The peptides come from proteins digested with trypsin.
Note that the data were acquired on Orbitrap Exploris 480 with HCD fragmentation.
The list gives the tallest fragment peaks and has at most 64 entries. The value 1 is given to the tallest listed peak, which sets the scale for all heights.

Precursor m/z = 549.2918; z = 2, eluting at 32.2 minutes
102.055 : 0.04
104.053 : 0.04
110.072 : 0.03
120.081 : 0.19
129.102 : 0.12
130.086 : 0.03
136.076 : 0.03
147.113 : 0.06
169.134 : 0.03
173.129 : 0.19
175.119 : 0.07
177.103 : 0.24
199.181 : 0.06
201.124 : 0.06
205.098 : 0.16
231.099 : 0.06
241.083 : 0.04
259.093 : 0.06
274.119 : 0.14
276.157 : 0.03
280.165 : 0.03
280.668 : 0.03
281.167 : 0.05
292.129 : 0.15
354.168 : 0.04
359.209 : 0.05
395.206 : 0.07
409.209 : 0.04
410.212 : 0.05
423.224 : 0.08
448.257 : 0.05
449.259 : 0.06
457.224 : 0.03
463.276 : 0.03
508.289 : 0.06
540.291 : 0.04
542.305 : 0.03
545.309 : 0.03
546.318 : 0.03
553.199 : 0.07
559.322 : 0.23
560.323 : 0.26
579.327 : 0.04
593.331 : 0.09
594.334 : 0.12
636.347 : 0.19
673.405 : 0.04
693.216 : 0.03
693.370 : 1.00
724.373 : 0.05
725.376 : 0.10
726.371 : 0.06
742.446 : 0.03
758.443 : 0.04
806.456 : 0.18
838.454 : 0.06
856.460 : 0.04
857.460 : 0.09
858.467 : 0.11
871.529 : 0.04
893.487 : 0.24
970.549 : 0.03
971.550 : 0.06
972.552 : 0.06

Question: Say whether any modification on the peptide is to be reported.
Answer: No, none to report.

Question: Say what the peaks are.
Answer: {"120.081": "immonium F", "136.076": "immonium Y", "173.129": "internal-SI-CO", "175.119": "y1", "177.103": "a2", "201.124": "internal-SI", "205.098": "b2", "274.119": "b3-H2O", "292.129": "b3", "395.206": "y3", "508.289": "y4", "540.291": "parent-H2O 2+", "579.327": "y5", "636.347": "y6", "693.370": "y7", "806.456": "y8", "893.487": "y9"}

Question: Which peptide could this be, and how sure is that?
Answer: GFSIGGALGYR - 0.99

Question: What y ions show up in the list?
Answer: y1, y3, y4, y5, y6, y7, y8 and y9.

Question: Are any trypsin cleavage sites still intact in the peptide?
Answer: No site was missed.

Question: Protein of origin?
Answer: Large ribosomal subunit protein uL30 (rpl30, Q6LXD2, Methanococcus maripaludis), residues 132 to 142.